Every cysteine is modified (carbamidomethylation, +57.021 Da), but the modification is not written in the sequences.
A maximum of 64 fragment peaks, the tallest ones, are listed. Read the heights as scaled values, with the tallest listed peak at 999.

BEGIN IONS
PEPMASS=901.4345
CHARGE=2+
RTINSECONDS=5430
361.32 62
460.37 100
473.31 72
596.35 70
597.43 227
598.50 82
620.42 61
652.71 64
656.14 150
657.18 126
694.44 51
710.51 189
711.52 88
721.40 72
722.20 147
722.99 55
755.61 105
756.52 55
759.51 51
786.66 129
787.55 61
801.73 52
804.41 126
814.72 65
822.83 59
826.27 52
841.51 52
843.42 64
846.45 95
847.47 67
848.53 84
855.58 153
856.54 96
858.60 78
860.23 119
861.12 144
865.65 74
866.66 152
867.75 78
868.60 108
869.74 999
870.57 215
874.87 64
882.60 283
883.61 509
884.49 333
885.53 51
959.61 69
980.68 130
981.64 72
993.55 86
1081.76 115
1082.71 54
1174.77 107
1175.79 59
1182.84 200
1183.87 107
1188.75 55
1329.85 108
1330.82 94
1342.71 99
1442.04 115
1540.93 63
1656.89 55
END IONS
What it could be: {"(fo)-ESDIM(ox)TTNGVIHVVDK": 0.85}
Molecular formula: C75H124N20O29S | Share of listed intensity explained: 33% | Bonds covered: 11 of 15 | Protein match: Periostin (POSTN, Q15063) | Protein positions: 611-626 | Species: Homo sapiens
Matched peaks: y3 361.32 | y4 460.37 | b4 473.31 | y5 597.43 | y5 iso1 598.50 | b5 620.42 | y6 710.51 | y6 iso1 711.52 | b6 721.40 | y13^2 722.20 | b7-H2O 804.41 | y8 866.66 | y8 iso1 867.75 | y9 980.68 | y9 iso1 981.64 | b9 993.55 | y10 1081.76 | y10 iso1 1082.71 | y11 1182.84 | y11 iso1 1183.87 | b11-NH3 1188.75 | y12 1329.85 | y12 iso1 1330.82 | b12 1342.71

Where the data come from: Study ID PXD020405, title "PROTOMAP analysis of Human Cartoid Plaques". Sample: Homo sapiens. Recorded for this sample: material: carotid atherosclerotic plaque tissue; clinical group: carotid atherosclerosis; method: SDS-PAGE in-gel tryptic digest, label-free LC-MS/MS; fraction: gel band 7. Cleaved with trypsin. Spectra were acquired by CID fragmentation. Fragments were measured at unit resolution, so match them within 0.5 m/z.